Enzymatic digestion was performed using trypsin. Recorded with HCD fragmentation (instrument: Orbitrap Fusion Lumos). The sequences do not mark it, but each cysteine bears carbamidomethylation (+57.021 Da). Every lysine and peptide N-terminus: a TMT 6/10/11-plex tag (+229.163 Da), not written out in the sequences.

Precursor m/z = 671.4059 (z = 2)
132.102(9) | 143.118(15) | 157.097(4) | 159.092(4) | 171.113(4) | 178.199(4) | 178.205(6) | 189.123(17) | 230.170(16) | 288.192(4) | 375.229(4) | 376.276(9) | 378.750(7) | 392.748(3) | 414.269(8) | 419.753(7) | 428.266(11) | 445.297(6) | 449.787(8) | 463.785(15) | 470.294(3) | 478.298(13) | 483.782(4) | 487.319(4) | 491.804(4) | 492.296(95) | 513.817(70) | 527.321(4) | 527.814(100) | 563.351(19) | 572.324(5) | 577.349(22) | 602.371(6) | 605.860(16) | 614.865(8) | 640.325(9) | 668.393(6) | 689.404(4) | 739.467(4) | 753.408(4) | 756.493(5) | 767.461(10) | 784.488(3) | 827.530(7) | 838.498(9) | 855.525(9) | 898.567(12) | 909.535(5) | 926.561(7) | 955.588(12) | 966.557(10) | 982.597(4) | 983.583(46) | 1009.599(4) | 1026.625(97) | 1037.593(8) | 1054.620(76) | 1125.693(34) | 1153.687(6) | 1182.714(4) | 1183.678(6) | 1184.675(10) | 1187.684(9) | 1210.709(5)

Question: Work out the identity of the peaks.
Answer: 132.10: y1 +L | 189.12: y2 +G | 288.19: y3 +V | 487.32: b2 +TR | 784.49: b5 +PTV | 855.53: b6 +A | 428.27: b6++ | 926.56: b7 +A | 463.79: b7++ | 983.58: b8 +G | 492.30: b8++ | 1054.62: b9 +A | 527.81: b9++ | 1153.69: b10 +V | 577.35: b10++ | 1210.71: b11 +G | 605.86: b11++ | 171.11: y2-H2O | 470.29: b2-NH3 | 668.39: b4-NH3 | 767.46: b5-NH3 | 838.50: b6-NH3 | 419.75: b6-NH3++ | 909.54: b7-NH3 | 966.56: b8-NH3 | 483.78: b8-NH3++ | 1037.59: b9-NH3 | 756.49: a5 | 827.53: a6 | 898.57: a7 | 955.59: a8 | 1026.63: a9 | 1125.69: a10 | 1182.71: a11 | 157.10: int VG | 230.17: intact tag

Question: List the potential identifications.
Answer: TRPTVAAGAVGL
Estimated confidence: 0.99

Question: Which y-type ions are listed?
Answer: y1, y2 and y3.

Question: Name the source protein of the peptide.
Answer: Medium-chain specific acyl-CoA dehydrogenase, mitochondrial (Acadm, P45952), residues 280 to 291.